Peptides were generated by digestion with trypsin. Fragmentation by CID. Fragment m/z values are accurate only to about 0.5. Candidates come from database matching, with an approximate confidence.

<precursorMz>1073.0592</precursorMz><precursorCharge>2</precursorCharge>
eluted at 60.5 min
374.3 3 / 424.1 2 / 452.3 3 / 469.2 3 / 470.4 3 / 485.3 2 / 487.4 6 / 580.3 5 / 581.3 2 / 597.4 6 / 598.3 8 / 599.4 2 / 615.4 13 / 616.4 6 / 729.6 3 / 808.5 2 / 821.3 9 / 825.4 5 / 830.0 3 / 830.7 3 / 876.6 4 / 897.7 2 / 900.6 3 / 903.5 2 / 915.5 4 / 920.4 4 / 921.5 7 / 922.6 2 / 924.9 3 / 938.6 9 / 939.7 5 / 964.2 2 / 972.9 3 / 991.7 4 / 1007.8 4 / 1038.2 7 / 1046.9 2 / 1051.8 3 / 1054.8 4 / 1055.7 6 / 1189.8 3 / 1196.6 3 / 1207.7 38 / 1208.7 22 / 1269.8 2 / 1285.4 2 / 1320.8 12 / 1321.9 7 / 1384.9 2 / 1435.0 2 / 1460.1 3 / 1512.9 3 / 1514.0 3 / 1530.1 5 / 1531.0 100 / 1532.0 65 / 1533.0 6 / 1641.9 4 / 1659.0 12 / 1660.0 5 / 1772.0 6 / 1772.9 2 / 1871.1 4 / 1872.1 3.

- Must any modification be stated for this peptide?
  No modification to report.

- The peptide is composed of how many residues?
  19 residues in total.

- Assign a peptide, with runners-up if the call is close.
  1. SNDGLQPLIESDFIEIVQK (confidence 0.99)

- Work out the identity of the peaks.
  597.4 b6-H2O
598.3 b6-NH3
615.4 b6
729.6 y6
808.5 b8-NH3
821.3 y14-H2O²⁺
825.4 b8
876.6 y7
921.5 b9-NH3
922.6 b9-NH3 M+1
938.6 b9
939.7 b9 M+1
991.7 y8
1189.8 y10-H2O
1207.7 y10
1208.7 y10 M+1
1269.8 b12
1320.8 y11
1321.9 y11 M+1
1531.0 y13
1532.0 y13 M+1
1659.0 y14
1660.0 y14 M+1
1772.0 b16
1772.9 b16 M+1
1871.1 b17
1872.1 b17 M+1

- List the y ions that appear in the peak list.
  y6, y7, y8, y10, y11, y13 and y14.

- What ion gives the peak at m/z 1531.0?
  m/z 1531.0 represents y13, namely the last 13 residues (PLIESDFIEIVQK), charge 1+.